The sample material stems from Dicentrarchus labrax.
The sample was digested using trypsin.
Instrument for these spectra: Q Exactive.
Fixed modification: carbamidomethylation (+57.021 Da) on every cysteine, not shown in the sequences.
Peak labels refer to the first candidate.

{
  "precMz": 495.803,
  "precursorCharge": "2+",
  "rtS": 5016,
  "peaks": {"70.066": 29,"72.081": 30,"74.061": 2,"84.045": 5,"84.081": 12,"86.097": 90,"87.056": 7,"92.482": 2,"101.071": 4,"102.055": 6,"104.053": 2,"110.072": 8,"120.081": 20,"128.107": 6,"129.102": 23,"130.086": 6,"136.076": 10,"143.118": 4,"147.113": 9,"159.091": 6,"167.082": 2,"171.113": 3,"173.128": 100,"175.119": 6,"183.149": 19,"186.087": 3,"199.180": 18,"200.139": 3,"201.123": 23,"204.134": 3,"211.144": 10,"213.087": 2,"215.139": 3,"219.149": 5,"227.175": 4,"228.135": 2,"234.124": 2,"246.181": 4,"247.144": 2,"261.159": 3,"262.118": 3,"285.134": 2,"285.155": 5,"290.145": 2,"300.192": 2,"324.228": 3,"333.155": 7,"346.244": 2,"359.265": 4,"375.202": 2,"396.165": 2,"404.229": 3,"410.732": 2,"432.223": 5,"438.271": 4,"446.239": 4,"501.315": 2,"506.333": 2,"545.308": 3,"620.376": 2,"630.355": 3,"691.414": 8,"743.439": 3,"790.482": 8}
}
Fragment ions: 147.113 (y1) | 246.181 (y2) | 359.265 (y3) | 506.333 (y4) | 620.376 (y5) | 691.414 (y6) | 790.482 (y7) | 201.123 (b2) | 300.192 (b3) | 129.102 (y1-H2O) | 130.086 (y1-NH3) | 173.128 (a2) | 143.118 (VA-CO internal) | 171.113 (VA internal) | 186.087 (AN internal) | 234.124 (NF-CO internal) | 261.159 (FI internal) | 262.118 (NF internal) | 285.155 (VAN internal) | 333.155 (ANF internal) | 375.202 (NFI internal) | 432.223 (VANF internal) | 446.239 (ANFI internal) | 72.081 (imm(V)) | 84.081 (imm(K-NH3)) | 86.097 (imm(L/I)) | 87.056 (imm(N)) | 120.081 (imm(F))
Assignment: SLVANFIVK
Estimated confidence: about even
Lower-ranked matches: SIVANFIVK [about even]
Neutral mass: 989.591 Da